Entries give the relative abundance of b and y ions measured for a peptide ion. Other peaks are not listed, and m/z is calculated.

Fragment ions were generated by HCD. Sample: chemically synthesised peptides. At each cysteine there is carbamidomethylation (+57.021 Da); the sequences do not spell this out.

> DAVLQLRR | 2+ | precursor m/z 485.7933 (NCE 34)
796.468;0.060 b7
685.447;0.050 y5
572.363;0.050 y4
527.282;0.020 b5
444.304;0.030 y3
428.280;1.000 y7++
399.224;0.040 b4
392.761;0.110 y6++
343.227;0.090 y5++
331.220;0.020 y2
286.685;0.030 y4++
286.140;0.140 b3
187.071;0.120 b2
175.119;0.460 y1

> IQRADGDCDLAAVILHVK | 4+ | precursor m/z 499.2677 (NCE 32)
1286.579;0.010 b12
1144.505;0.030 b10
1031.421;0.380 b9
963.635;0.020 y9
916.394;0.030 b8
850.551;0.230 y8
779.514;0.440 y7
756.363;0.210 b7
708.477;0.360 y6
643.793;0.040 b12++
641.337;0.040 b6
609.408;0.690 y5
608.275;0.100 b11++
584.315;0.120 b5
572.756;0.170 b10++
516.214;1.000 b9++
496.324;0.520 y4
469.288;0.040 b4
458.701;0.070 b8++
425.779;0.040 y8++
398.251;0.040 b3
390.261;0.080 y7++
383.240;0.330 y3
378.685;0.090 b7++
354.742;0.110 y6++
305.208;0.090 y5++
292.661;0.030 b5++
248.666;0.020 y4++
246.181;0.110 y2
242.150;0.120 b2
147.113;0.090 y1

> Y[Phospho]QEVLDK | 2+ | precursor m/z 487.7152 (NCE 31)
731.393;0.190 y6
603.335;0.880 y5
600.207;0.070 b4
501.138;0.310 b3
474.292;0.450 y4
375.224;1.000 y3
372.096;0.610 b2
366.200;0.050 y6++
262.140;0.870 y2
147.113;0.550 y1

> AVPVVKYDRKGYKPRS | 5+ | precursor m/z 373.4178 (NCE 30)
835.478;0.030 y7
798.454;0.010 y13++
748.920;0.240 y12++
707.383;0.050 y6
699.386;0.860 y11++
650.362;0.030 y5
635.339;1.000 y10++
564.990;0.060 y14+++
553.807;0.140 y9++
532.639;0.300 y13+++
499.616;0.430 y12+++
496.293;0.180 y8++
487.299;0.070 y4
466.593;0.330 y11+++
423.895;0.060 y10+++
418.243;0.030 y7++
405.240;0.010 b11+++
369.540;0.020 y9+++
359.204;0.720 y3
354.195;0.030 y6++
331.198;0.050 y8+++
325.685;0.010 y5++
262.151;0.040 y2
180.106;0.070 y3++
171.113;0.190 b2
106.050;0.100 y1